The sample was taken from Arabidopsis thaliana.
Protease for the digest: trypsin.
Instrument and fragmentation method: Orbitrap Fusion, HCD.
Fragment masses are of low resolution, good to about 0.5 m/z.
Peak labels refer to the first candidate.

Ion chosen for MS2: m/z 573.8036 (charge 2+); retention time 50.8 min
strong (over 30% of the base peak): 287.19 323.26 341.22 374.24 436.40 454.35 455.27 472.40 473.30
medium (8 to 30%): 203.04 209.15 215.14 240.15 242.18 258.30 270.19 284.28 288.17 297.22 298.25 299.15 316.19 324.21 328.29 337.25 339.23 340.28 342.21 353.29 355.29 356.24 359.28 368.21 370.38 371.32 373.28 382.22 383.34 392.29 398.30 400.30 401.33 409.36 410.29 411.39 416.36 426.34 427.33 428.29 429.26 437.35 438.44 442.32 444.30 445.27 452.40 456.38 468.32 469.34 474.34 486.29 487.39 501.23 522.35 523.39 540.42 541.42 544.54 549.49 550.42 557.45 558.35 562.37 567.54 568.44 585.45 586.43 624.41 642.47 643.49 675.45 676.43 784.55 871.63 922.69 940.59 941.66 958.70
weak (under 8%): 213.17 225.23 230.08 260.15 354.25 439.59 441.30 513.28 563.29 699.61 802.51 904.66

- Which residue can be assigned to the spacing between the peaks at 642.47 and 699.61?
  The residue mass of glycine (G) is 57.02, which matches the gap of 57.14.

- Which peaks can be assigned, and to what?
  562.37: y7+ | 675.45: y8+ | 258.30: b3+ | 359.28: b4+ | 472.40: b5+ | 585.45: b6+ | 642.47: b7+ | 699.61: b8+ | 871.63: b10+ | 958.70: b11+ | 240.15: b3-H2O+ | 341.22: b4-H2O+ | 454.35: b5-H2O+ | 567.54: b6-H2O+ | 624.41: b7-H2O+ | 940.59: b11-H2O+ | 230.08: a3+ | 444.30: a5+ | 563.29: y7+ isotope | 676.43: y8+ isotope | 941.66: b11-H2O+ isotope

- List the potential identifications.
  GVTTIIGGGDSVA, near certain, 99%